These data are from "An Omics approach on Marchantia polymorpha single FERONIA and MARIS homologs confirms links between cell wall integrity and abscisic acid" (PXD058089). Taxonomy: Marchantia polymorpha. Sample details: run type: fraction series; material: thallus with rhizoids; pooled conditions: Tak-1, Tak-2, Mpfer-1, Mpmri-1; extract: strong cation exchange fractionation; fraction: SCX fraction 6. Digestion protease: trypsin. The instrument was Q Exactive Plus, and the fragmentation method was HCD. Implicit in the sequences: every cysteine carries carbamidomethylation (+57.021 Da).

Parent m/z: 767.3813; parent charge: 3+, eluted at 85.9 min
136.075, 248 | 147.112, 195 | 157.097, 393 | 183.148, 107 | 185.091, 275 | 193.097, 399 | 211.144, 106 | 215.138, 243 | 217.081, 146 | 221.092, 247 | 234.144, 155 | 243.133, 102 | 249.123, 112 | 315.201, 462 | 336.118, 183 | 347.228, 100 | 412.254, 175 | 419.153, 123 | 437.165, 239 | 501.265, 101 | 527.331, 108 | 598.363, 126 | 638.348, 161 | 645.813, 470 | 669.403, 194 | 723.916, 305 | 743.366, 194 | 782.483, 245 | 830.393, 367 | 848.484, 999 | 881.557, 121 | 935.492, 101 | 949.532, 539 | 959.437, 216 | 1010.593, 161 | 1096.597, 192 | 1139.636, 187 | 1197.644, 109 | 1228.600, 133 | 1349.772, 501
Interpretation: LGIQPIMMSAGELESGNAGEPAK
P(correct): 90%
Other contenders: none
Precursor mass error: +1.4 ppm
Matched intensity: 19%
Cleavages seen: 8 of 22
What each peak is:
mz,ion
147.11,y1
315.20,y3
412.25,b4
501.27,y5
743.37,y8
830.39,y9
959.44,y10
1228.60,b12
Probably mixed in: SPPIEEVIAAGVVPR, charge 2, m/z 767.44; its peaks: b2 185.09, y5 527.33, y6 598.36, y7 669.40, y8 782.48, y9 881.56, y10 1010.59, y11 1139.64, y13 1349.77